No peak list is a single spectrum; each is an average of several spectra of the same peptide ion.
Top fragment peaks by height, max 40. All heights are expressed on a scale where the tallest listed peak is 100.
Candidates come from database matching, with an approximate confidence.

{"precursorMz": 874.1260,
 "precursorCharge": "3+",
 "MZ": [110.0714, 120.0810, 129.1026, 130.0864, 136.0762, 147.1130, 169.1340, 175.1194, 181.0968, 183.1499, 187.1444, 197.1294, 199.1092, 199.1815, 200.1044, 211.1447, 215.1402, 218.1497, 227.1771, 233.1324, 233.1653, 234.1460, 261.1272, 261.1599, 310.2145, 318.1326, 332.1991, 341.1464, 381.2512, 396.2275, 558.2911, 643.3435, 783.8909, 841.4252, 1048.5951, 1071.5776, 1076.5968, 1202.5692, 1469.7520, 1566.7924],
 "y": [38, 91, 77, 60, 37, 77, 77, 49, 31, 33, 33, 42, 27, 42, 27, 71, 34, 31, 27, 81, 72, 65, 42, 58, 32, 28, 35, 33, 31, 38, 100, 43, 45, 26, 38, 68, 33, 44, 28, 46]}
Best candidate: LPVAQYPTIAPPAVTISASYPGADAK and a sodium ion in place of a proton (+21.982 Da), position not fixed by the fragments (probable)
Protein match: Multidrug efflux pump subunit AcrB (acrB, P31224)
Peak identities: y1-H2O at 129.1026 | y1-NH3 at 130.0864 | immonium Y at 136.0762 | y1 at 147.1130 | a2 at 183.1499 | b2 at 211.1447 | y2 at 218.1497 | b3 at 310.2145 | b4 at 381.2512 | internal PVAQ at 396.2275 | y16++ at 783.8909 | y12 at 1202.5692 | y15 at 1469.7520 | y16 at 1566.7924

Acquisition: Organism: Escherichia coli. Note that fragmentation was by HCD.